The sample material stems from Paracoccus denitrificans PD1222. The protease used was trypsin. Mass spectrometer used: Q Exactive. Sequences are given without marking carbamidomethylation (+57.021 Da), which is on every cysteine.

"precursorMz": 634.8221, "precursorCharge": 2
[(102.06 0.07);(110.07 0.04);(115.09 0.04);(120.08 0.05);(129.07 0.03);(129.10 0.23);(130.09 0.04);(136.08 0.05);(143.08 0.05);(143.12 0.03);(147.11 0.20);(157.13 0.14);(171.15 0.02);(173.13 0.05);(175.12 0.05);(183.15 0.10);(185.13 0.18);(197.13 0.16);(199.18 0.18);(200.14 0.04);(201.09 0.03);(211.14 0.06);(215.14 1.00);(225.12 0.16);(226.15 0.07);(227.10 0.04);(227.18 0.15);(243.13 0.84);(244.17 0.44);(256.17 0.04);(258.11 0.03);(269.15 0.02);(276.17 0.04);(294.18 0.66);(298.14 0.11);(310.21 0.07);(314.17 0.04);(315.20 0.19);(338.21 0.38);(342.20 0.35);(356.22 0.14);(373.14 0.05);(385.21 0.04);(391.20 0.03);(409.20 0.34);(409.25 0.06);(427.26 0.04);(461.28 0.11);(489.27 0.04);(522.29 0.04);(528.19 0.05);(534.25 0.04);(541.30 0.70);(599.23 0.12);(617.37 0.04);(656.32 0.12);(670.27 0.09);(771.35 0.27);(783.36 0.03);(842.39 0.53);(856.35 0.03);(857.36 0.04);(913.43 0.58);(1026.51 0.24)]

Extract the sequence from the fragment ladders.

The neutral mass of the precursor (m/z 634.8221, 2+) is 1267.630 Da.

With water plus a proton (19.018) as the starting point, the y ladder from the C-terminus reads:
y1 147.11: +128.09 = K
y2 244.17: +97.06 = P
y3 315.20: +71.03 = A
y5 541.30: +226.10 = a mass that would fit E + P
y6 656.32: +115.02 = D
y7 771.35: +115.03 = D
y8 842.39: +71.04 = A
y9 913.43: +71.04 = A
y10 1026.51: +113.08 = L/I
Delta mass, final y ion to intact peptide (MH+): 242.13 = a mass that would fit E + L/I, or K + N

b series, N-terminal residue first, counted from a proton (1.007):
b2 243.13: +242.12 = a mass that would fit E + L/I, or K + N
b3 356.22: +113.09 = L/I
b4 427.26: +71.04 = A

Combined: (242.12 Da)LAADD(226.10 Da)APK. These steps give only the mass of each gap. Read L as L or I.

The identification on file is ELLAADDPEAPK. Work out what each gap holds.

242.12: EL, 242.127 by calculation
226.10: PE, 226.095 by calculation
Total: 1267.630 Da calculated, 1267.630 Da from the precursor.

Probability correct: 0.99
Fragment annotation:
| m/z | ion |
|---|---|
| 102.06 | a1 |
| 115.09 | AA-28 internal |
| 129.10 | y1-18 |
| 130.09 | y1-17 |
| 143.08 | AA internal |
| 147.11 | y1 |
| 157.13 | LA-28 internal |
| 185.13 | LA internal |
| 199.18 | LL-28 internal |
| 201.09 | EA internal |
| 215.14 | a2 |
| 225.12 | b2-18 |
| 226.15 | y2-18 |
| 227.10 | PE internal |
| 227.18 | LL internal |
| 243.13 | b2 |
| 244.17 | y2 |
| 256.17 | LAA internal |
| 258.11 | AAD internal |
| 298.14 | PEA internal |
| 315.20 | y3 |
| 338.21 | b3-18 |
| 356.22 | b3 |
| 373.14 | AADD internal |
| 409.25 | b4-18 |
| 427.26 | b4 |
| 541.30 | y5 |
| 656.32 | y6 |
| 771.35 | y7 |
| 842.39 | y8 |
| 913.43 | y9 |
| 1026.51 | y10 |